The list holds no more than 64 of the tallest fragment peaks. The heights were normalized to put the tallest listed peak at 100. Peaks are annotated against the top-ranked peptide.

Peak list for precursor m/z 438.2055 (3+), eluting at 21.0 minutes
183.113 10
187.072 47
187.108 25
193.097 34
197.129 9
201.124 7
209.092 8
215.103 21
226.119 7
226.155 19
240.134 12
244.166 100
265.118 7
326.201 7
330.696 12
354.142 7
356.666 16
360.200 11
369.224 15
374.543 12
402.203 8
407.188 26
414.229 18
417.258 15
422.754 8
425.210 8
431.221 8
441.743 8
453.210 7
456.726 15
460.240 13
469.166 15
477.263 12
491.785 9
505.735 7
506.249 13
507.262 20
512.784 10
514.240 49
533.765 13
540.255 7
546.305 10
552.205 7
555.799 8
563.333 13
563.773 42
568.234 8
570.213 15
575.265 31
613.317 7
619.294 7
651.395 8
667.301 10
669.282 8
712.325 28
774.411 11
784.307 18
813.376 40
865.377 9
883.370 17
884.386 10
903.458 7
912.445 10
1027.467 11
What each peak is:
244.166	y2+
187.108	y3++
460.240	y4+
575.265	y5+
712.325	y6+
356.666	y6++
813.376	y7+
407.188	y7++
912.445	y8+
456.726	y8++
1027.467	y9+
514.240	y9++
563.773	y10++
187.072	b2+
226.155	y2-H2O+
619.294	y11-H2O++
183.113	VT-H2O internal
201.124	VT internal
215.103	VD internal
354.142	THD internal
453.210	DVTH internal
469.166	HDSE internal
Best hit: GEVDVTHDSEPK
Probability: 99%
Elemental formula: C54H85N15O23
Precursor error: +0.3 ppm
Share of listed intensity explained: 54%
Bonds covered: 9 of 11
Protein match: Nucleotide triphosphate diphosphatase NUDT15 (NUDT15, Q9NV35)
Protein positions: 99-110
Protein's organism: Homo sapiens
Precursor neutral mass: 1311.595 Da

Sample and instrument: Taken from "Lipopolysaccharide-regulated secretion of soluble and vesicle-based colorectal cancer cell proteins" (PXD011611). The sample was sourced from Homo sapiens. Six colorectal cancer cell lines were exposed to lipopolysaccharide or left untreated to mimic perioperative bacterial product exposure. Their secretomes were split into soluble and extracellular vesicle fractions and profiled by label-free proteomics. Recorded for this sample: health: colorectal cancer. The proteins were cleaved with trypsin. Instrument = Q Exactive; fragmentation = HCD.